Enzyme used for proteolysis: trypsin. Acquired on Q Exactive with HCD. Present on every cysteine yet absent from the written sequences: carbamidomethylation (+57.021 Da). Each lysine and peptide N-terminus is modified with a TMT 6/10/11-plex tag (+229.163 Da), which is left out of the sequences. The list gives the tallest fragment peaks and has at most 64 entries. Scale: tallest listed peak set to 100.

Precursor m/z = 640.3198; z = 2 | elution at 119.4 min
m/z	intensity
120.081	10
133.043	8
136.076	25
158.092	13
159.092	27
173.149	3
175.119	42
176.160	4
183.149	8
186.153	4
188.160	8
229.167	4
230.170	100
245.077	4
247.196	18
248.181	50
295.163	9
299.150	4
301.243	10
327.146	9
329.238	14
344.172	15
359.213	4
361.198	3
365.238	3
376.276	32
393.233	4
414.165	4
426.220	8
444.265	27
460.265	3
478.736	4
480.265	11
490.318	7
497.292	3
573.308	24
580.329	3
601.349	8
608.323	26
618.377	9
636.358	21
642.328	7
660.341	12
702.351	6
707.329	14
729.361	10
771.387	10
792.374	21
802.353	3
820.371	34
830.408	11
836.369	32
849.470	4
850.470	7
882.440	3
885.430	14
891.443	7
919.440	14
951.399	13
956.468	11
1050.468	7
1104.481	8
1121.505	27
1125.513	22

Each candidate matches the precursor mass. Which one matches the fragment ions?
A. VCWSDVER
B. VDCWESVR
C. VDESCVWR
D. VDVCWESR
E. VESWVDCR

Pick C, VDESCVWR. b and y ions that find a matching peak: 3 for A, 5 for B, 12 for C, 5 for D and 3 for E.

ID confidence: confident
Labelled peaks: y1 at 175.119, y2 at 361.198, y3 at 460.265, y5 at 707.329, y6 at 836.369, y7 at 951.399, b1 at 329.238, b2 at 444.265, b3 at 573.308, b4 at 660.341, b5 at 820.371, b6 at 919.440, y1-NH3 at 158.092, y2-NH3 at 344.172, b4-H2O at 642.328, b5-H2O at 802.353, a1 at 301.243, a5 at 792.374, a6 at 891.443, immonium C(cam) at 133.043, immonium W at 159.092, cleaved tag at 230.170